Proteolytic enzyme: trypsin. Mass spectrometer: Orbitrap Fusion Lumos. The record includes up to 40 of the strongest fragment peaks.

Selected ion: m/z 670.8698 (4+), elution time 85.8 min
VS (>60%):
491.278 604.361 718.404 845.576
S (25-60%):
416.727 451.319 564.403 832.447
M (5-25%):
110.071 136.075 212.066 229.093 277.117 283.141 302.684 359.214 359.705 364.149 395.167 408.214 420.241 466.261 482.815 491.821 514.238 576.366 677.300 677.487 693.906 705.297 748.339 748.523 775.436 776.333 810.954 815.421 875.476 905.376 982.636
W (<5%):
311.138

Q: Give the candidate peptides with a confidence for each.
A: [TMTpro]-DAINNVEAYFEQHPALLK[TMTpro] 99%

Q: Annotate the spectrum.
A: 110.071 immonium H | 136.075 immonium Y | 229.093 NN internal | 277.117 FE internal | 283.141 YF-CO internal | 311.138 YF internal | 364.149 EAY internal | 395.167 EQH internal | 420.241 b1 | 451.319 y1 | 491.278 b2 | 491.821 y6^2 | 564.403 y2 | 576.366 a3 | 604.361 b3 | 677.487 y3 | 693.906 y9^2 | 718.404 b4 | 748.523 y4 | 775.436 y10^2 | 810.954 y11^2 | 815.421 b5-NH3 | 832.447 b5 | 845.576 y5 | 875.476 y12^2 | 982.636 y6